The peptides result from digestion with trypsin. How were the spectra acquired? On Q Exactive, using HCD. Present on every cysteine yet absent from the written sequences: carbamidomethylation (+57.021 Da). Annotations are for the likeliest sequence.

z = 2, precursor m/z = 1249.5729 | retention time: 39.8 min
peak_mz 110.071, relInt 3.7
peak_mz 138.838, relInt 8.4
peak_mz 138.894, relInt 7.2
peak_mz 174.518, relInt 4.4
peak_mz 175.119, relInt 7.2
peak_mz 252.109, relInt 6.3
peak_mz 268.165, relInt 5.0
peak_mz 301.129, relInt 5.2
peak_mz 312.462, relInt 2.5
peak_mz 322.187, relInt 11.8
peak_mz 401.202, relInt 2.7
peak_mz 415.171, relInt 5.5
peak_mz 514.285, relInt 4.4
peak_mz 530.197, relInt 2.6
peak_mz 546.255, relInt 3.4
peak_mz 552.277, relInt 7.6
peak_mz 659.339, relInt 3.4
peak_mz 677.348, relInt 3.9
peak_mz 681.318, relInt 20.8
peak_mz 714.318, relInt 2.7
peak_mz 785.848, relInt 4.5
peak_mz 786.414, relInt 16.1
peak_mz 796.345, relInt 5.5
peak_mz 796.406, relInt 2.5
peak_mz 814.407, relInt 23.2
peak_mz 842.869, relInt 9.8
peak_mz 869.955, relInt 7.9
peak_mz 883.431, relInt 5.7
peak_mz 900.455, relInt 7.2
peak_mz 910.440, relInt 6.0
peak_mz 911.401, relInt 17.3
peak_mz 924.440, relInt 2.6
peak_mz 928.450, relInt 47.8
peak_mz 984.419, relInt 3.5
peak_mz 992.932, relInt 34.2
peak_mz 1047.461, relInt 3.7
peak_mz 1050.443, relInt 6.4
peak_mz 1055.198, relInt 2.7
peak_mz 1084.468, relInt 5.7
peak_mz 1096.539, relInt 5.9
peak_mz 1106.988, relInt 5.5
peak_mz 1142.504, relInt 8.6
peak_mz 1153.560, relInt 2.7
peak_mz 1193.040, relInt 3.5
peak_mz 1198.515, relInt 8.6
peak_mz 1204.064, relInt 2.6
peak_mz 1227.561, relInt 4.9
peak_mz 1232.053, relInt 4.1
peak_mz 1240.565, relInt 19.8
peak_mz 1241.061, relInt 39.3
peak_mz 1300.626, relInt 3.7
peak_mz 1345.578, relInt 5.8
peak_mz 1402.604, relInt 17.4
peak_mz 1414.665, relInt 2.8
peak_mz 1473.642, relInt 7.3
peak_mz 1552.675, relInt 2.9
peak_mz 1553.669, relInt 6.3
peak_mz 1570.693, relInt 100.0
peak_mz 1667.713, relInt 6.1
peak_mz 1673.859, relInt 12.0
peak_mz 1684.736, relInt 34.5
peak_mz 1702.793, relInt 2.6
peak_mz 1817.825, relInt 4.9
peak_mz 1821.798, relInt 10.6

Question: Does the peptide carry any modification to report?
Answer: Modifications to report: none.

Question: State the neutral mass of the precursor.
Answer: 2497.131 Da, obtained as 2 × (m/z − 1.00728).

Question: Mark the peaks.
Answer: 175.119 (y1), 322.187 (y2), 552.277 (y4), 681.318 (y5), 796.345 (y6), 924.440 (y7), 1084.468 (y8), 1198.515 (y9), 1345.578 (y10), 1402.604 (y11), 1473.642 (y12), 1570.693 (y13), 785.848 (y13++), 1684.736 (y14), 842.869 (y14++), 1821.798 (y15), 911.401 (y15++), 992.932 (y16++), 1050.443 (y17++), 1106.988 (y18++), 1142.504 (y19++), 1193.040 (y20++), 514.285 (b5), 677.348 (b6), 814.407 (b7), 928.450 (b8), 1096.539 (b10), 1153.560 (b11), 1300.626 (b12), 1414.665 (b13), 1702.793 (b15), 1817.825 (b16), 1552.675 (y13-H2O), 1553.669 (y13-NH3), 1667.713 (y14-NH3), 984.419 (y16-NH3++), 268.165 (b3-H2O), 659.339 (b6-H2O), 910.440 (b8-H2O), 786.414 (a7), 900.455 (a8), 1240.565 (prec-H2O++), 1241.061 (prec-NH3++), 252.109 (int. HN), 301.129 (int. YH), 401.202 (int. TALD), 415.171 (int. YHN), 530.197 (int. DYHN), 110.071 (Imm-H)

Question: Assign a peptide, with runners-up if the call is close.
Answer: {"LTALDYHNPAGFNCKDETEFR": 0.99}

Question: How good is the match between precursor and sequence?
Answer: The computed m/z is 1249.5739; the error is therefore -0.8 ppm.